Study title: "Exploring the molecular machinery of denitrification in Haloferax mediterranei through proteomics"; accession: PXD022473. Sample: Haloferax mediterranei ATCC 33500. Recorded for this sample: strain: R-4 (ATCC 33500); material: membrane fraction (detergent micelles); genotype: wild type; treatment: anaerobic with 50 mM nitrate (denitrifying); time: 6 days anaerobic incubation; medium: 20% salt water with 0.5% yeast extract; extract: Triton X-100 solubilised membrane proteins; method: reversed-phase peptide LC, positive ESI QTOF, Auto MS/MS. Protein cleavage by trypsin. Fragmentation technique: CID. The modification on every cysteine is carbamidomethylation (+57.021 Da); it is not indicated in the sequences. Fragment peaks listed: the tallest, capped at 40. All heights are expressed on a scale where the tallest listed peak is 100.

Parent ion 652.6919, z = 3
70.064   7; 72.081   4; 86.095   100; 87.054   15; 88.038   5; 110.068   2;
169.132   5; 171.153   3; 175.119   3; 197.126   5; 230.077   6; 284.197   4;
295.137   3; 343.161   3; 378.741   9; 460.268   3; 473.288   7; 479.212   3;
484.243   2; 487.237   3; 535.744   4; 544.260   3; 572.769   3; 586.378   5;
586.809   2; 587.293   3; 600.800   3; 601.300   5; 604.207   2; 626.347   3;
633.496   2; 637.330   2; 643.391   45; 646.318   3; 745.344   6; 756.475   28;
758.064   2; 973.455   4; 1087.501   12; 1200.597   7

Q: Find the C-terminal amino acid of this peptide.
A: The residue is arginine (R).

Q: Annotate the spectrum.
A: imm(P) (70.06) | imm(V) (72.08) | imm(L/I) (86.10) | imm(D) (88.04) | a2 (169.13) | y1 (175.12) | b2 (197.13) | int DN (230.08) | int IIG (284.20) | int NLD (343.16) | y7^2 (378.74) | y4 (473.29) | y5 (586.38) | y6 (643.39) | b7 (745.34) | y7 (756.48) | b9 (973.46) | b10 (1087.50) | b11 (1200.60)

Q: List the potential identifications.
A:
#1 VPVYDGNLDNIIGIANIR	high, 99%

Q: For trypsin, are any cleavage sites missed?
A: Missed cleavages: none.

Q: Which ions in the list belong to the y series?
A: y1, y4, y5, y6 and y7.

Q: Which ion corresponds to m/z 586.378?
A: Ion: y5. m/z: 586.378. Corresponds to the last 5 residues (IANIR), charge 1+.